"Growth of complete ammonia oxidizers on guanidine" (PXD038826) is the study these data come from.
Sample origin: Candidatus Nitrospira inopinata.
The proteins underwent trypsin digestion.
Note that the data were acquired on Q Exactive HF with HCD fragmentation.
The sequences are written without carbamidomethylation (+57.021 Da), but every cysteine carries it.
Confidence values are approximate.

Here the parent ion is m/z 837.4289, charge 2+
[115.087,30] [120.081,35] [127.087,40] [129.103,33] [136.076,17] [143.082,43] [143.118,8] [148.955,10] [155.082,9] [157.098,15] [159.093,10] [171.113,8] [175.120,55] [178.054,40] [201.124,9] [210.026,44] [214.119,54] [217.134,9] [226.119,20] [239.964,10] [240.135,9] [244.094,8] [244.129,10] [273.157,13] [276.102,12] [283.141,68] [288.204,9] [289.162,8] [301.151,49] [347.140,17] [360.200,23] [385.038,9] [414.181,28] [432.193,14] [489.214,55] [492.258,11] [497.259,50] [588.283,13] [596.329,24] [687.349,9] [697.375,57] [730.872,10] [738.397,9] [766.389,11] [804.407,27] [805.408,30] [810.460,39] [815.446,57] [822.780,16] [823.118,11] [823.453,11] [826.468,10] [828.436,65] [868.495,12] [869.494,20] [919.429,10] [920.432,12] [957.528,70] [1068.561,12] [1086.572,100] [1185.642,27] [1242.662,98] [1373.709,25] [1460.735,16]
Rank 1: (+43.01)-VASMGVEFLTVHANR
Confidence: highly likely
Close rivals: n/a
Elemental formula: C72H116N22O22S
Precursor mass error: +4.6 ppm
Bond coverage: 14 of 14
Observed mass: 1672.843 Da
Residues the ladder does not order: none
Fragment ions:
[115.087,30](a1) [120.081,35](imm F) [127.087,40](n/a) [129.103,33](internal-GV-CO) [136.076,17](n/a) [143.082,43](b1) [143.118,8](n/a) [148.955,10](n/a) [155.082,9](n/a) [157.098,15](internal-GV) [159.093,10](n/a) [171.113,8](n/a) [175.120,55](y1) [178.054,40](n/a) [201.124,9](internal-TV) [210.026,44](n/a) [214.119,54](b2) [217.134,9](n/a) [226.119,20](n/a) [239.964,10](n/a) [240.135,9](n/a) [244.094,8](n/a) [244.129,10](n/a) [273.157,13](a3) [276.102,12](internal-SMG) [283.141,68](b3-H2O) [288.204,9](n/a) [289.162,8](y2) [301.151,49](b3) [347.140,17](internal-ASMG) [360.200,23](y3) [385.038,9](n/a) [414.181,28](b4-H2O) [432.193,14](b4) [489.214,55](b5) [492.258,11](n/a) [497.259,50](y4) [588.283,13](b6) [596.329,24](y5) [687.349,9](y12++) [697.375,57](y6) [730.872,10](y13++) [738.397,9](n/a) [766.389,11](y14++) [804.407,27](n/a) [805.408,30](n/a) [810.460,39](y7) [815.446,57](n/a) [822.780,16](n/a) [823.118,11](n/a) [823.453,11](n/a) [826.468,10](n/a) [828.436,65](n/a) [868.495,12](n/a) [869.494,20](n/a) [919.429,10](n/a) [920.432,12](n/a) [957.528,70](y8) [1068.561,12](y9-H2O) [1086.572,100](y9) [1185.642,27](y10) [1242.662,98](y11) [1373.709,25](y12) [1460.735,16](y13)